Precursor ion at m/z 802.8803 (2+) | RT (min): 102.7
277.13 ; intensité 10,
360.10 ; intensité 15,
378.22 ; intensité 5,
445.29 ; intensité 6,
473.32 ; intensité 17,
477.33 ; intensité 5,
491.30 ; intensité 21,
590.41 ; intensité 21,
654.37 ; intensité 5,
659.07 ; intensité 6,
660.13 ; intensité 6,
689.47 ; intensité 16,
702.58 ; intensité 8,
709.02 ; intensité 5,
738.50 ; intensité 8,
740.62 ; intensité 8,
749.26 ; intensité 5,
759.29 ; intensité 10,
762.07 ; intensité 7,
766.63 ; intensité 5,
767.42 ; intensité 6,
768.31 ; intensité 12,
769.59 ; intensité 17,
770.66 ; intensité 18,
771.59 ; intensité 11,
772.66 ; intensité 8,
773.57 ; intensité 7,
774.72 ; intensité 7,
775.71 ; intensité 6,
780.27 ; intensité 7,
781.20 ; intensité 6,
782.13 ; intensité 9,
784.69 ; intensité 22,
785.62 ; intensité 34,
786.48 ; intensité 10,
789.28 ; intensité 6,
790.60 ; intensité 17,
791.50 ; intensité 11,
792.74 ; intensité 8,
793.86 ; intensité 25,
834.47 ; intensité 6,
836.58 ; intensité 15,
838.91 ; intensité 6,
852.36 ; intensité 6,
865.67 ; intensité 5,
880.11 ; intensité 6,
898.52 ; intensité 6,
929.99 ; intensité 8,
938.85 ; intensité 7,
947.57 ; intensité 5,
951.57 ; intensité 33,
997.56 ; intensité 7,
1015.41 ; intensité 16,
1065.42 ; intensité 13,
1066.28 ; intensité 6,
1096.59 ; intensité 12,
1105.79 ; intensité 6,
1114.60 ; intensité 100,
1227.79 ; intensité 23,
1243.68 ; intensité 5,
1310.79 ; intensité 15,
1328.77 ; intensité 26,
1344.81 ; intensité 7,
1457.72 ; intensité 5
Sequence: M(+15.99)ETIYDFVVETNK
Certainty: almost certain, 99%
Not ruled out: -
Modified residues: oxidation on M1; Molecular formula: C71H109N15O25S; Calculated mass: 1603.7440 Da; Mass error: +1.3 ppm; Cleavages seen: 10 of 12; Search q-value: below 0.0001; Source protein: Glutathione peroxidase homolog BsaA (bsaA, P64290); Protein positions: 1-13; Taxon: Staphylococcus aureus
Identified fragments:
277.13 ; intensité 10 b2,
360.10 ; intensité 15 b3-H2O,
378.22 ; intensité 5 b3,
445.29 ; intensité 6 unknown,
473.32 ; intensité 17 b4-H2O or y4-H2O,
477.33 ; intensité 5 unknown,
491.30 ; intensité 21 b4 or y4,
590.41 ; intensité 21 y5,
654.37 ; intensité 5 b5,
659.07 ; intensité 6 unknown,
660.13 ; intensité 6 unknown,
689.47 ; intensité 16 y6,
702.58 ; intensité 8 unknown,
709.02 ; intensité 5 unknown,
738.50 ; intensité 8 unknown,
740.62 ; intensité 8 unknown,
749.26 ; intensité 5 unknown,
759.29 ; intensité 10 unknown,
762.07 ; intensité 7 unknown,
766.63 ; intensité 5 unknown,
767.42 ; intensité 6 unknown,
768.31 ; intensité 12 unknown,
769.59 ; intensité 17 unknown,
770.66 ; intensité 18 unknown,
771.59 ; intensité 11 unknown,
772.66 ; intensité 8 unknown,
773.57 ; intensité 7 unknown,
774.72 ; intensité 7 unknown,
775.71 ; intensité 6 unknown,
780.27 ; intensité 7 unknown,
781.20 ; intensité 6 unknown,
782.13 ; intensité 9 unknown,
784.69 ; intensité 22 unknown,
785.62 ; intensité 34 unknown,
786.48 ; intensité 10 unknown,
789.28 ; intensité 6 unknown,
790.60 ; intensité 17 unknown,
791.50 ; intensité 11 unknown,
792.74 ; intensité 8 unknown,
793.86 ; intensité 25 parent-H2O(2+),
834.47 ; intensité 6 unknown,
836.58 ; intensité 15 y7,
838.91 ; intensité 6 unknown,
852.36 ; intensité 6 unknown,
865.67 ; intensité 5 unknown,
880.11 ; intensité 6 unknown,
898.52 ; intensité 6 b7-H2O,
929.99 ; intensité 8 unknown,
938.85 ; intensité 7 unknown,
947.57 ; intensité 5 unknown,
951.57 ; intensité 33 y8,
997.56 ; intensité 7 b8-H2O,
1015.41 ; intensité 16 b8,
1065.42 ; intensité 13 unknown,
1066.28 ; intensité 6 unknown,
1096.59 ; intensité 12 b9-H2O or y9-H2O,
1105.79 ; intensité 6 unknown,
1114.60 ; intensité 100 y9,
1227.79 ; intensité 23 y10,
1243.68 ; intensité 5 b10,
1310.79 ; intensité 15 y11-H2O,
1328.77 ; intensité 26 y11,
1344.81 ; intensité 7 b11,
1457.72 ; intensité 5 y12

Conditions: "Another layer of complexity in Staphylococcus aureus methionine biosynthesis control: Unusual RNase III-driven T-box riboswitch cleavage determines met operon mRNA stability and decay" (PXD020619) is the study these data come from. Origin (species): Staphylococcus aureus subsp. aureus str. Newman. For digestion, trypsin was used. Fragmentation technique: CID. MS2 resolution: low (0.5 m/z tolerance).